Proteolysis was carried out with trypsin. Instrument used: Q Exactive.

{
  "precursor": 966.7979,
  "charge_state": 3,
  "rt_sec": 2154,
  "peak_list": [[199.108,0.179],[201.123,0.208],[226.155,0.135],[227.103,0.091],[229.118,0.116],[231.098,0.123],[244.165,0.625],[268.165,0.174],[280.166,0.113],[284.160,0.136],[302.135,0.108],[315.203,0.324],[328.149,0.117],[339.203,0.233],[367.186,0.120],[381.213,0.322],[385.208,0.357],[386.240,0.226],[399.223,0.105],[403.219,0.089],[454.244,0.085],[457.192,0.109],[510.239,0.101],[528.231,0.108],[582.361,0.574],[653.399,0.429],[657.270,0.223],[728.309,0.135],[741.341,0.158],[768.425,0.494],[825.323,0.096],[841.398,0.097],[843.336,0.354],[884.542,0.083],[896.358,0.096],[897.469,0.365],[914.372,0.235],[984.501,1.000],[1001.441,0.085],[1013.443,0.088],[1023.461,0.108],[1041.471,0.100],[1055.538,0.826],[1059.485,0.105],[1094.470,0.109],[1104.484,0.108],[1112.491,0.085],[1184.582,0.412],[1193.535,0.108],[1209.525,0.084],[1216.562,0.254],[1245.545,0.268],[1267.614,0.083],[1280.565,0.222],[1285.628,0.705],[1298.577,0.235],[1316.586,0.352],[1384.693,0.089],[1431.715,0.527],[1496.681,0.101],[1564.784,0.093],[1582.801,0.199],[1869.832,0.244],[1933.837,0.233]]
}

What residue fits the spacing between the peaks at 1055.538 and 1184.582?
Difference 129.044, in line with glutamate (E) (residue mass 129.043).

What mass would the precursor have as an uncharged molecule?
The neutral mass is 2897.372 Da, from (m/z − 1.00728) × 3.

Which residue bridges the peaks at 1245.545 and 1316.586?
The two peaks differ by 71.041; this matches alanine (A), residue mass 71.037.

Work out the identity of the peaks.
244.17 y2+ +PK, 315.20 y3+ +A, 386.24 y4+ +A, 582.36 y6+ +PV, 653.40 y7+ +A, 768.43 y8+ +D, 897.47 y9+ +E, 984.50 y10+ +S, 1055.54 y11+ +A, 1184.58 y12+ +E, 1285.63 y13+ +T, 1384.69 y14+ +V, 1582.80 y16+ +PT, 201.12 b2+ +VT, 403.22 b4+ +TT, 1059.49 b10+, 1245.55 b12+ +AD, 1316.59 b13+ +A, 226.16 y2-H2O+, 1267.61 y13-H2O+, 1564.78 y16-H2O+, 284.16 b3-H2O+, 385.21 b4-H2O+, 841.40 b8-H2O+, 1041.47 b10-H2O+, 1298.58 b13-H2O+, 1496.68 b15-H2O+, 199.11 int(TP), 227.10 int(PE), 231.10 int(ET), 268.17 int(APV), 302.14 int(TEA), 328.15 int(TPE), 339.20 int(APVA), 399.22 int(PTVT), 457.19 int(PETE), 528.23 int(PETEA), 657.27 int(PETEAE)

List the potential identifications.
1. VTTTPETEAEADAPTVTEASEDAPVAAPK: very strong

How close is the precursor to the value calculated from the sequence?
The theoretical m/z is 966.7961, which gives an error of +1.8 ppm.

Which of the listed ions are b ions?
b2, b4, b10, b12 and b13.

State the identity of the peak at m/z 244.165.
m/z 244.165 is due to y2+, that is, the last 2 residues (PK), charge 1+.

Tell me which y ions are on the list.
y2, y3, y4, y6, y7, y8, y9, y10, y11, y12, y13, y14 and y16.